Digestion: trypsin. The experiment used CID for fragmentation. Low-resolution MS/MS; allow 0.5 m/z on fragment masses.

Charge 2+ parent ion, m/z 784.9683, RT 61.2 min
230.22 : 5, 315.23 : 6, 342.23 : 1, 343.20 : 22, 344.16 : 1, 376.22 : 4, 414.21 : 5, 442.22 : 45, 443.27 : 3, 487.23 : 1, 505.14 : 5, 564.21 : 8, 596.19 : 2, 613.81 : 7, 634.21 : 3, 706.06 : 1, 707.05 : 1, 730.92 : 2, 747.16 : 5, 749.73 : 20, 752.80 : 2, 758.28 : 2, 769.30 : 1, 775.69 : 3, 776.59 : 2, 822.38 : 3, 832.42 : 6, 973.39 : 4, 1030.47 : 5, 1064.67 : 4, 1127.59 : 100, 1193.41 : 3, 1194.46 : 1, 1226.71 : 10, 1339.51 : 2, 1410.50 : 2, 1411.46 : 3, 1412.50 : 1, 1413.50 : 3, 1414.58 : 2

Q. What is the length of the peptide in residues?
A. Residue count: 10.

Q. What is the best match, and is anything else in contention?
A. [+229.1629]-LVPGPELEEK[+229.1629]
Confidence: 99%

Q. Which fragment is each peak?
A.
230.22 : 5 ?, 315.23 : 6 a1, 342.23 : 1 ?, 343.20 : 22 b1, 344.16 : 1 ?, 376.22 : 4 y1, 414.21 : 5 a2, 442.22 : 45 b2, 443.27 : 3 b2 iso1, 487.23 : 1 ?, 505.14 : 5 y2, 564.21 : 8 y8++, 596.19 : 2 b4, 613.81 : 7 y9++, 634.21 : 3 y3, 706.06 : 1 ?, 707.05 : 1 ?, 730.92 : 2 ?, 747.16 : 5 y4, 749.73 : 20 ?, 752.80 : 2 ?, 758.28 : 2 ?, 769.30 : 1 ?, 775.69 : 3 ?, 776.59 : 2 ?, 822.38 : 3 b6, 832.42 : 6 ?, 973.39 : 4 y6, 1030.47 : 5 y7, 1064.67 : 4 b8, 1127.59 : 100 y8, 1193.41 : 3 b9, 1194.46 : 1 b9 iso1, 1226.71 : 10 y9, 1339.51 : 2 ?, 1410.50 : 2 ?, 1411.46 : 3 ?, 1412.50 : 1 ?, 1413.50 : 3 ?, 1414.58 : 2 ?

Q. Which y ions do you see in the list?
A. y1, y2, y3, y4, y6, y7, y8 and y9.